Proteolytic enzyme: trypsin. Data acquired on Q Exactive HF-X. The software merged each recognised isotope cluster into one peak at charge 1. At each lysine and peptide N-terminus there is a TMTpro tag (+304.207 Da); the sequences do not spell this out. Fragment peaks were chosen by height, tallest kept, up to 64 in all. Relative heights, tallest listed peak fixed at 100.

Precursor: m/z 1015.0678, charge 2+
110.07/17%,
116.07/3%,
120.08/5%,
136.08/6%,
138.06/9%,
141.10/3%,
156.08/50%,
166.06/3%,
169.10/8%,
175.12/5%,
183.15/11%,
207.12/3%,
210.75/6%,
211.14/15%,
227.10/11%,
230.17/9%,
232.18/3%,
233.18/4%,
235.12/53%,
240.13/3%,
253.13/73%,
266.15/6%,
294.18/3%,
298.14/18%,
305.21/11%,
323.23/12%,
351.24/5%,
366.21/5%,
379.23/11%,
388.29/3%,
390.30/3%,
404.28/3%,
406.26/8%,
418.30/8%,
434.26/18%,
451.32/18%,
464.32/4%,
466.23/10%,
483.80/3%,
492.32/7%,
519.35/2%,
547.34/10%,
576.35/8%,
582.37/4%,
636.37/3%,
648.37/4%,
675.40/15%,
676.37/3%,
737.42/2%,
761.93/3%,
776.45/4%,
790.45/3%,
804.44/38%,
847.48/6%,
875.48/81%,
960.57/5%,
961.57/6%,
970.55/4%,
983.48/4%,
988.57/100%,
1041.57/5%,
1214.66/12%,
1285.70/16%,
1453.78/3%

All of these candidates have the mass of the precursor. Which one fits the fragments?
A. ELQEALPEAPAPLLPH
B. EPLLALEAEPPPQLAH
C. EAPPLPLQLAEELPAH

Answer: A

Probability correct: 0.99
Interpreted peaks: 156.08 y1, 253.13 y2, 366.21 y3, 576.35 y5, 1041.57 y10, 434.26 b1, 547.34 b2, 675.40 b3, 804.44 b4, 875.48 b5, 988.57 b6, 1214.66 b8, 1285.70 b9, 1453.78 b11, 235.12 y2-H2O, 970.55 b6-H2O, 406.26 a1, 519.35 a2, 776.45 a4, 847.48 a5, 960.57 a6, 141.10 AP-CO internal, 169.10 AP internal, 183.15 LP-CO internal, 211.14 LP internal, 227.10 PE internal, 240.13 APA internal, 266.15 PAP internal, 298.14 PEA internal, 379.23 PAPL internal, 466.23 PEAPA internal, 492.32 PAPLL internal, 110.07 H immonium, 305.21 whole tag, 961.57 a6 isotope